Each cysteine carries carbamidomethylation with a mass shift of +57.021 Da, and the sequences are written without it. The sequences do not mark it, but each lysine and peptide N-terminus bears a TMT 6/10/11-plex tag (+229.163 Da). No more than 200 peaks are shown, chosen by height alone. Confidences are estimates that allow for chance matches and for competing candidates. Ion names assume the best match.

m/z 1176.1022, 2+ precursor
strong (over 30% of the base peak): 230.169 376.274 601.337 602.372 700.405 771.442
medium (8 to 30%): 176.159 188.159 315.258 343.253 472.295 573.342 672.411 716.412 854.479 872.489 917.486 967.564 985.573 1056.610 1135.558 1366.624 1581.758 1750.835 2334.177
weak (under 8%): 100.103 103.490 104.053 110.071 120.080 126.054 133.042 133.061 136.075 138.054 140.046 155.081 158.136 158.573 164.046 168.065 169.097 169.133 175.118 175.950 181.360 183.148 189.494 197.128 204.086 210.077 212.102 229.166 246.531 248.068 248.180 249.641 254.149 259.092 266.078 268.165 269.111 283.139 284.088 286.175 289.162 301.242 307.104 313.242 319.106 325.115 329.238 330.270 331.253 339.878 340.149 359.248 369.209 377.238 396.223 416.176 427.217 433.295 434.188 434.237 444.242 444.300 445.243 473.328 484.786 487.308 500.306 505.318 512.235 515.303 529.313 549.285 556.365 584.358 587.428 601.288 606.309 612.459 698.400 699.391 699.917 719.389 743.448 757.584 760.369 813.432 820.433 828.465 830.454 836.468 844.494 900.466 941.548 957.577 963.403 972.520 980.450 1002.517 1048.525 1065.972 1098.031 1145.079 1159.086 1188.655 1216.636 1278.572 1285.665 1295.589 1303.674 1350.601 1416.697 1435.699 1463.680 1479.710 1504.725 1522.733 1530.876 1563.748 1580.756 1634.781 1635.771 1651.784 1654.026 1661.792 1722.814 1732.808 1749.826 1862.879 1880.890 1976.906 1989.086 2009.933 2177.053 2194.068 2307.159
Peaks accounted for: 376.27 -> y1, 505.32 -> y2, 602.37 -> y3, 716.41 -> y4, 830.45 -> y5, 917.49 -> y6, 1048.53 -> y7, 1135.56 -> y8, 1295.59 -> y9, 1366.62 -> y10, 1479.71 -> y11, 1580.76 -> y12, 1651.78 -> y13, 343.25 -> b1, 472.30 -> b2, 601.34 -> b3, 700.41 -> b4, 771.44 -> b5, 872.49 -> b6, 985.57 -> b7, 1056.61 -> b8, 1216.64 -> b9, 1303.67 -> b10, 1749.83 -> b14, 359.25 -> y1-NH3, 487.31 -> y2-H2O, 584.36 -> y3-H2O, 698.40 -> y4-H2O, 699.39 -> y4-NH3, 813.43 -> y5-NH3, 900.47 -> y6-NH3, 1278.57 -> y9-NH3, 1862.88 -> y15-NH3, 854.48 -> b6-H2O, 967.56 -> b7-H2O, 1285.67 -> b10-H2O, 1416.70 -> b11-H2O, 1732.81 -> b14-NH3, 315.26 -> a1, 444.30 -> a2, 573.34 -> a3, 672.41 -> a4, 743.45 -> a5, 844.49 -> a6, 957.58 -> a7, 212.10 -> internal NP, 248.07 -> internal CS, 259.09 -> internal EE, 268.17 -> internal ATL-H2O, 286.18 -> internal ATL, 319.11 -> internal ACS, 104.05 -> imm. M, 133.04 -> imm. C(cam), 230.17 -> intact tag
Interpretation: LEEVATLACSMSNNPEK - 99%
Modified residues: only the fixed ones
Calculated monoisotopic mass: 2350.1914 Da
Mass error: -0.7 ppm
Explained intensity: 70%
Bond coverage: 16 of 16
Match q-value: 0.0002
Protein match: Catenin alpha (NEMVEDRAFT_v1g82641, A7RIF5)
Taxon: Nematostella vectensis
Observed mass: 2350.190 Da

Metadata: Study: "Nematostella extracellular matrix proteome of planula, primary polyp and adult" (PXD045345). Species sampled: Nematostella vectensis. Experimental condition: material: decellularized mesoglea (extracellular matrix). Proteins were subjected to digestion with trypsin. The measurements were made on Q Exactive.